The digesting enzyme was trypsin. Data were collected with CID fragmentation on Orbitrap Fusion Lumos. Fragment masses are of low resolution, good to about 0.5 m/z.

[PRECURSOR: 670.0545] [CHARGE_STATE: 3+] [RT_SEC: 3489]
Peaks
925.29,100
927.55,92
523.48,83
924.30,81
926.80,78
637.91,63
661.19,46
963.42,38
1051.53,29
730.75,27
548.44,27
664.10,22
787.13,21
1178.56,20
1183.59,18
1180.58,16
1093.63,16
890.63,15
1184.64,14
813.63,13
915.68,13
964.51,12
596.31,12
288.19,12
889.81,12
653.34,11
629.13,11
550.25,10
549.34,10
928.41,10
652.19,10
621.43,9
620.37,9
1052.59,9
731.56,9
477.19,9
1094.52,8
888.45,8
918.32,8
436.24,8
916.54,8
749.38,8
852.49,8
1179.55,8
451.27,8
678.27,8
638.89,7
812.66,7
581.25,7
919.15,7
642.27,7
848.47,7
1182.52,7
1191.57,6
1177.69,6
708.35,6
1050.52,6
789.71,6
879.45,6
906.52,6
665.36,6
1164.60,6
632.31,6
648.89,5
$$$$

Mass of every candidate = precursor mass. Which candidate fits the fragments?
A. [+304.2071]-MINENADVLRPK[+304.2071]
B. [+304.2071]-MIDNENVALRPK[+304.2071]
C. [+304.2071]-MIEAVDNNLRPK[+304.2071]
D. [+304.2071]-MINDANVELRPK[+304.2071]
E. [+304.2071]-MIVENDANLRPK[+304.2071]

C, [+304.2071]-MIEAVDNNLRPK[+304.2071]. Matched fragment ions of the b and y series: 9 for A, 9 for B, 12 for C, 9 for D and 8 for E.

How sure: 99%
Peak annotations: {"b1": 436.24, "y1": 451.27, "y6(2+)": 523.48, "y2": 548.44, "b8(2+)": 596.31, "b9(2+)": 653.34, "parent-H2O(3+)": 664.10, "b3": 678.27, "y10(2+) or b10(2+)": 730.75, "b4": 749.38, "y11(2+)": 787.13, "b5": 848.47, "b6": 963.42, "b6 iso1": 964.51, "b8": 1191.57}